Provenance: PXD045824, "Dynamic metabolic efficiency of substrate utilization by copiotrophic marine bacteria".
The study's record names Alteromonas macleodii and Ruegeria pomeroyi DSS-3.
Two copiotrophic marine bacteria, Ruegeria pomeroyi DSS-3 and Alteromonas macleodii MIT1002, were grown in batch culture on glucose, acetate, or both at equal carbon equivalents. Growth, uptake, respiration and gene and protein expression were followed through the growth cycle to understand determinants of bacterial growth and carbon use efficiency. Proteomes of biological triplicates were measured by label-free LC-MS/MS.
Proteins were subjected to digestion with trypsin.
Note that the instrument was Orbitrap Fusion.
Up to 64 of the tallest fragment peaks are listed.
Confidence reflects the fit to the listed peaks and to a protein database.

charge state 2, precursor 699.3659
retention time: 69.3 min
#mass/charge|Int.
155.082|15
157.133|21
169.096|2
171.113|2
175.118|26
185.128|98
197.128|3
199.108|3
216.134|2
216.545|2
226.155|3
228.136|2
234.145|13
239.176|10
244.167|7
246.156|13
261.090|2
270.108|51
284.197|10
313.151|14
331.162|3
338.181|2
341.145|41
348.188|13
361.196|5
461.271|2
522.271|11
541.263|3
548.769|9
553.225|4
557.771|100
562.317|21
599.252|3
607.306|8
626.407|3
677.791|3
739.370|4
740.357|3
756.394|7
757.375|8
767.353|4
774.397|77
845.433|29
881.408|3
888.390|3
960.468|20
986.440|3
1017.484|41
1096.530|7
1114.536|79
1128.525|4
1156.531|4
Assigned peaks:
557.771,y11++
185.128,b2
1114.536,y11
774.397,y7
270.108,internal-PGD
341.145,internal-PGDA
1017.484,y10
845.433,y8
157.133,a2
562.317,y5
960.468,y9
155.082,internal-PG
348.188,y3
234.145,y2
284.197,b3
548.769,y11-H2O++
607.306,y12++
757.375,y7-NH3
1096.530,y11-H2O
756.394,y7-H2O
553.225,internal-PGDAPD
541.263,internal-PDTLN
331.162,y3-NH3
197.128,internal-VP
461.271,y4
169.096,internal-AP
228.136,internal-LN
171.113,internal-AV
216.134,y2-H2O
Sequences that fit: {"LAVPGDAPDTLNSK": "secure"}
Modified residues: none; Formula: C60H100N16O22; Precursor mass error: -1.8 ppm; Matched intensity: 84%; Taxon: Ruegeria pomeroyi; Specificity: one end was not made by the enzyme; Order not fixed by the main ion series: L1-A2, P8-D9, S13-K14